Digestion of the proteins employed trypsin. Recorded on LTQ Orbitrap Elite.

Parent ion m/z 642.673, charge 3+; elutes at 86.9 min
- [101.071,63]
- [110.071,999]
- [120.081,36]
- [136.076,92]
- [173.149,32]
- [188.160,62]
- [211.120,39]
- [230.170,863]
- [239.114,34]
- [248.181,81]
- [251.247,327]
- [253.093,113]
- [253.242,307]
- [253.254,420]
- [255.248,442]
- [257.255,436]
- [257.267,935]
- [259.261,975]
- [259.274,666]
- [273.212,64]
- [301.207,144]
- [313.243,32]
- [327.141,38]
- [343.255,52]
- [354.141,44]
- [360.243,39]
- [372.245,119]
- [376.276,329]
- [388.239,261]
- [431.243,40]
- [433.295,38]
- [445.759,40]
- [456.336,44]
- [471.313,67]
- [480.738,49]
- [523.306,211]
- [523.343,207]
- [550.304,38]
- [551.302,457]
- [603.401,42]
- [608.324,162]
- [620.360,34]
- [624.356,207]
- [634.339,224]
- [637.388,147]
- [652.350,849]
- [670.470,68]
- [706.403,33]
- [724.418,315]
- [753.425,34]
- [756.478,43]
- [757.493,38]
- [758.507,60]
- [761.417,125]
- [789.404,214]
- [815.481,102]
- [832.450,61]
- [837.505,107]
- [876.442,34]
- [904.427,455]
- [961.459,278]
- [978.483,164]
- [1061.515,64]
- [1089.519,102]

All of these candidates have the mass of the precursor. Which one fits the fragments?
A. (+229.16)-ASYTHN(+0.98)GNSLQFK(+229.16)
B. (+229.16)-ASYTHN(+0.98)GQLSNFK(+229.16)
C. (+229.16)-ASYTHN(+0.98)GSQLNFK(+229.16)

B: (+229.16)-ASYTHN(+0.98)GQLSNFK(+229.16). Number of matched b and y ions: 9 for A, 13 for B and 10 for C.

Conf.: 99%
Interpreted peaks:
m/z 376.276: y1
m/z 523.343: y2
m/z 637.388: y3
m/z 724.418: y4
m/z 837.505: y5
m/z 301.207: b1
m/z 388.239: b2
m/z 551.302: b3
m/z 652.350: b4
m/z 789.404: b5
m/z 904.427: b6
m/z 961.459: b7
m/z 1089.519: b8
m/z 620.360: y3-NH3
m/z 706.403: y4-H2O
m/z 634.339: b4-H2O
m/z 273.212: a1
m/z 360.243: a2
m/z 523.306: a3
m/z 624.356: a4
m/z 761.417: a5
m/z 876.442: a6
m/z 1061.515: a8
m/z 211.120: int(TH-CO)
m/z 239.114: int(TH)
m/z 253.093: int(HN(+0.98))
m/z 354.141: int(THN(+0.98))
m/z 101.071: immonium Q
m/z 110.071: immonium H
m/z 120.081: immonium F
m/z 136.076: immonium Y
m/z 230.170: tag ion